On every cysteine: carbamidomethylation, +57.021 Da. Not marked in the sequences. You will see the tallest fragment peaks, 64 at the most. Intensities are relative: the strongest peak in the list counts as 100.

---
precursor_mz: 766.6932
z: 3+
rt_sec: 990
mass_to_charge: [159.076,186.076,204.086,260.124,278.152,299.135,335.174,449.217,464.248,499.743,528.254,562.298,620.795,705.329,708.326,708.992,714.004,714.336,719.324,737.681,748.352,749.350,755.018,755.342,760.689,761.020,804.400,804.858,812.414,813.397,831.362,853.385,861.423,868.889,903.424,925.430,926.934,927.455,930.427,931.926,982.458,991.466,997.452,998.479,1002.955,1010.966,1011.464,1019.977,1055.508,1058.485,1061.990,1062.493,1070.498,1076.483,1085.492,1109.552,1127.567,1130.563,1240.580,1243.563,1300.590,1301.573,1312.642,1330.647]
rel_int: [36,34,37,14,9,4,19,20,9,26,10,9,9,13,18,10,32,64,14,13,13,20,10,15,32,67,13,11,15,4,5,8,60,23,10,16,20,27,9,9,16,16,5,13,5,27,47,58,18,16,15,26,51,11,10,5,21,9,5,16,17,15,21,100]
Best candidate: SATGENDRVQGQGHGNQINGMK
Certainty: very high
PTMs: none; Mass error: +0.5 ppm; Bonds covered: 19 of 21; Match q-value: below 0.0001
Matched peaks:
- 278.152: y2
- 335.174: y3
- 449.217: y4
- 562.298: y5
- 804.400: y7
- 861.423: y8
- 998.479: y9
- 499.743: y9^2
- 1055.508: y10
- 528.254: y10^2
- 1240.580: y12
- 620.795: y12^2
- 812.414: y15^2
- 926.934: y17^2
- 991.466: y18^2
- 1019.977: y19^2
- 1070.498: y20^2
- 714.004: y20^3
- 737.681: y21^3
- 159.076: b2
- 260.124: b3
- 831.362: b8
- 930.427: b9
- 1058.485: b10
- 1243.563: b12
- 1300.590: b13
- 719.324: b14^2
- 804.858: b16^2
- 868.889: b17^2
- 925.430: b18^2
- 982.458: b19^2
- 1010.966: b20^2
- 1076.483: b21^2
- 1011.464: y19-NH3^2
- 1061.990: y20-NH3^2
- 299.135: b4-H2O
- 760.689: parent-H2O^3
- 761.020: parent-NH3^3
- 714.336: y20^3 13C
- 1062.493: y20-NH3^2 13C

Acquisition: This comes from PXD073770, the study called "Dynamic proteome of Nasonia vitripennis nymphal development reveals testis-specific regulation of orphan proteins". Species of origin: Nasonia vitripennis. Proteolysis was carried out with trypsin. MS/MS acquired on Q Exactive HF.